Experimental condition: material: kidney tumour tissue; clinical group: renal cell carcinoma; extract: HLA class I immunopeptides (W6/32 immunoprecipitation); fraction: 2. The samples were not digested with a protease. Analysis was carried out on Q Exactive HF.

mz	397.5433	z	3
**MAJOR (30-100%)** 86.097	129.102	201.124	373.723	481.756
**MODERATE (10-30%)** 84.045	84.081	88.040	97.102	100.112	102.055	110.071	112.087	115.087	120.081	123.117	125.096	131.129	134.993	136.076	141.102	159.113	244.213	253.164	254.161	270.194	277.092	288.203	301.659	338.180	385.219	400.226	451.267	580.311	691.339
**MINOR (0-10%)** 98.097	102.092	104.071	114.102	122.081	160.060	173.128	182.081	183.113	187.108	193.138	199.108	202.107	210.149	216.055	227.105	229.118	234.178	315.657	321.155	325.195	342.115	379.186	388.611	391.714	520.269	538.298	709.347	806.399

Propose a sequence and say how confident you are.
DLRPEEIRY
Conf.: 99%
Other contenders: -

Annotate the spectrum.
84.045 -> immonium E-H2O; 86.097 -> immonium L/I; 88.040 -> a1; 102.055 -> immonium E; 112.087 -> immonium R-NH3; 136.076 -> immonium Y; 182.081 -> y1; 201.124 -> a2; 229.118 -> b2; 321.155 -> y2-NH3; 338.180 -> y2; 385.219 -> b3; 451.267 -> y3; 481.756 -> y7 2+; 538.298 -> y8 2+; 580.311 -> y4; 691.339 -> y5-H2O; 709.347 -> y5; 806.399 -> y6